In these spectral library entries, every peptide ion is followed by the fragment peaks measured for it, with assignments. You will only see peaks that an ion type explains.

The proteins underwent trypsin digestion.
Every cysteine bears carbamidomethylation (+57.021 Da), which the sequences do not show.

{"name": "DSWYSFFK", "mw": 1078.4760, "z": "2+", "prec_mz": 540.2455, "ms2": {"84.081": [136, "immonium K-17"],"88.040": [83, "a1"],"120.081": [338, "immonium F"],"129.102": [158, "y1-18"],"130.086": [113, "y1-17"],"136.075": [148, "immonium Y"],"147.113": [188, "y1"],"159.091": [1000, "immonium W"],"175.071": [344, "a2"],"203.066": [86, "b2"],"207.112": [38, "internal SF-28"],"233.092": [13, "internal YS-18"],"235.107": [72, "internal SF"],"246.124": [59, "internal SW-28"],"251.102": [27, "internal YS"],"274.119": [30, "internal SW"],"276.171": [47, "y2-18"],"294.181": [326, "y2"],"322.155": [71, "internal WY-28"],"350.149": [36, "internal WY"],"371.135": [83, "b3-18"],"380.159": [124, "internal YSF-18"],"382.175": [26, "internal SFF"],"398.170": [54, "internal YSF"],"419.171": [36, "internal SWY-18"],"430.701": [68, "y6-17^2"],"437.181": [24, "internal SWY"],"441.249": [122, "y3"],"528.281": [267, "y4"],"673.337": [38, "y5-18"],"691.343": [431, "y5"],"877.420": [95, "y6"]}}
ID confidence: very strong

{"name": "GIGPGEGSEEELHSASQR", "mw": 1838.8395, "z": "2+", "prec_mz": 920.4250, "ms2": {"143.118": [271, "a2"],"175.119": [400, "y1"],"212.102": [220, "internal GPG"],"284.123": [179, "internal PGE"],"341.145": [411, "internal GPGE"],"390.207": [265, "y3"],"461.243": [281, "y4"],"548.277": [838, "y5"],"665.302": [191, "y12^2"],"685.336": [926, "y6"],"797.861": [181, "y15-18^2"],"798.421": [416, "y7"],"806.861": [702, "y15^2"],"826.367": [269, "y16-18^2"],"835.371": [765, "y16^2"],"911.406": [241, "prec-18^2"],"927.460": [328, "y8"],"1056.508": [369, "y9"],"1185.548": [263, "y10"],"1272.579": [363, "y11"],"1329.603": [1000, "y12"],"1515.667": [255, "y14"]}}
ID confidence: very strong

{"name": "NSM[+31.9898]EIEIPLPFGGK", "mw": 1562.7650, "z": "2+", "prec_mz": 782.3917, "ms2": {"120.081": [202, "immonium F"],"129.102": [251, "y1-18"],"130.086": [63, "y1-17"],"147.112": [86, "y1"],"174.087": [63, "a2"],"183.149": [47, "internal IP-28"],"202.082": [85, "b2"],"204.134": [53, "y2"],"211.144": [44, "internal IP"],"215.139": [49, "internal EI-28"],"243.135": [59, "internal EI"],"251.069": [66, "internal SM[+31.9898]"],"261.156": [132, "y3"],"265.085": [27, "internal M[+31.9898]E-28"],"293.080": [146, "internal M[+31.9898]E"],"302.150": [26, "internal PFG"],"347.101": [53, "b3-18"],"348.085": [105, "b3-17"],"365.112": [187, "b3"],"380.112": [109, "internal SM[+31.9898]E"],"406.163": [61, "internal M[+31.9898]EI"],"408.223": [42, "y4"],"466.158": [42, "a4"],"476.145": [71, "b4-18"],"477.128": [125, "b4-17"],"493.194": [25, "internal SM[+31.9898]EI"],"494.155": [235, "b4"],"505.276": [1000, "y5"],"535.204": [43, "internal M[+31.9898]EIE"],"579.244": [46, "a5"],"607.241": [55, "b5"],"618.359": [72, "y6"],"715.413": [900, "y7"],"718.267": [26, "b6-18"],"719.259": [53, "b6-17"],"736.277": [90, "b6"],"828.497": [174, "y8"],"939.531": [88, "y9-18"],"957.541": [231, "y9"],"1070.625": [118, "y10"]}}
ID confidence: strong

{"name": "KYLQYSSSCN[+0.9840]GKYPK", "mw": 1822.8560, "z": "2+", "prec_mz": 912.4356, "ms2": {"129.102": [692, "y1-18"],"130.086": [53, "y1-17"],"136.075": [74, "immonium Y"],"147.112": [177, "y1"],"226.154": [216, "y2-18"],"242.149": [151, "internal LQ"],"244.164": [1000, "y2"],"274.154": [45, "b2-18"],"275.141": [40, "b2-17"],"387.238": [138, "b3-18"],"405.251": [125, "b3"],"407.227": [265, "y3"],"516.279": [65, "b4-17"],"592.342": [437, "y5"],"707.367": [168, "y6"],"766.850": [76, "y13^2"],"903.418": [44, "prec-18^2"],"954.432": [47, "y8"],"1041.463": [60, "y9"],"1117.480": [61, "b9"],"1128.489": [290, "y10"],"1232.520": [212, "b10"],"1289.542": [161, "b11"],"1291.560": [286, "y11"],"1402.587": [139, "y12-17"],"1417.654": [70, "b12"],"1419.611": [75, "y12"],"1532.705": [53, "y13"],"1563.676": [78, "b13-17"],"1580.689": [71, "b13"]}}
ID confidence: very strong